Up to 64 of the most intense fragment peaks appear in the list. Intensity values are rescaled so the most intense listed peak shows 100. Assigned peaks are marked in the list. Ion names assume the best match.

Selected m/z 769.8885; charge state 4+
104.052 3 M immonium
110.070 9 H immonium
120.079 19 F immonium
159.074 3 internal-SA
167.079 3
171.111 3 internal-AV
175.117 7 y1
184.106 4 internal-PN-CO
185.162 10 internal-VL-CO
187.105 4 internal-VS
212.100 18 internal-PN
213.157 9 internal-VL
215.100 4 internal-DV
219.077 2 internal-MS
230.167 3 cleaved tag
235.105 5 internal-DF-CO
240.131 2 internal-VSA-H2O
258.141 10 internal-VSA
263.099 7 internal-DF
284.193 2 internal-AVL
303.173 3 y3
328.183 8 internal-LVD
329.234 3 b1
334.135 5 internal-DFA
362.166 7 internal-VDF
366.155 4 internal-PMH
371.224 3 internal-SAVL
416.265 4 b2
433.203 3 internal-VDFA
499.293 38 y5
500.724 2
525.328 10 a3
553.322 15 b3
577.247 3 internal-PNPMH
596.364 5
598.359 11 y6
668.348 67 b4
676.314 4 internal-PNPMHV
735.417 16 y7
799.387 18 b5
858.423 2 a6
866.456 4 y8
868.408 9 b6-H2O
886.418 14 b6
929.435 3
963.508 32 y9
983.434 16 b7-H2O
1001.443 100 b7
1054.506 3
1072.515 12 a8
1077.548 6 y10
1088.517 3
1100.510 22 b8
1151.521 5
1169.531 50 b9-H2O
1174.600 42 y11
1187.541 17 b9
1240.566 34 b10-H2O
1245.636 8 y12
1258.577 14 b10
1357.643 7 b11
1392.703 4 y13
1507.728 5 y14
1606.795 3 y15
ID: [+229.1629]-VSHDMSDVSAVLVDFAPNPMHVPVGAR (confidence 0.99)
Mods: a TMT 6/10/11-plex tag on the N-terminus | Formula: C132[13C]4H215N36[15N]O40S2 | Intensity explained: 97% | Bond coverage: 24 of 26 | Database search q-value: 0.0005 | Source protein: Tudor domain-containing protein (NEMVEDRAFT_v1g248415, A7T0X8) | Location: 330-356 | Neutral mass: 3075.525 Da | Stretches of unproven order: P23-V24, G25-A26

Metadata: Species of origin: Nematostella vectensis. Mesoglea decellularized with N-lauryl-sarcosinate and water washes; proteins solubilized in 1 M DTT at 90 °C, TCA precipitated, SP3 trypsin digestion, TMT10plex labelling pooled as TMT9plex, offline high pH RP fractionation, LC-MS/MS on Q Exactive. The sample: material: decellularized mesoglea (extracellular matrix). The protease used was trypsin. The measurements were made on Q Exactive.